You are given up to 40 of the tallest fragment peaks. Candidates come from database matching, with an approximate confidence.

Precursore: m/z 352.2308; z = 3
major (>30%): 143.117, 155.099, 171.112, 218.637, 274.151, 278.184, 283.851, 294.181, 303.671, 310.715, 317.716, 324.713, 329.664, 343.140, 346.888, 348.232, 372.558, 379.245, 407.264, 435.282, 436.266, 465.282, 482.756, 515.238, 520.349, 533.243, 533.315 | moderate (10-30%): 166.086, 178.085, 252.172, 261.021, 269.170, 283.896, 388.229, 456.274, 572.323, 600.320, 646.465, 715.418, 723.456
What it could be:
- GKLHVLLFK (very high)
Chemical formula: C52H87N13O10 | Calculated mass: 1053.6699 Da | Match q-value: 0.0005 | Neutral mass: 1053.671 Da | Order not fixed by the main ion series: G1-K2, L3-H4, F8-K9
Peak identities:
294.181,y(2) +FK
407.264,y(3) +L
520.349,y(4) +L
435.282,y(7)^2+ +LHV
436.266,b(4)
218.637,b(4)^2+
324.713,b(6)^2+ +VL
379.245,int(KLH)

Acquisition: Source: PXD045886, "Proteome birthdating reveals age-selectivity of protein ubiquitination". The sample was obtained from Homo sapiens. Conditions of this sample: treatment: vehicle (DMSO). Proteins were digested with trypsin. These are HCD spectra acquired on Orbitrap Fusion Lumos.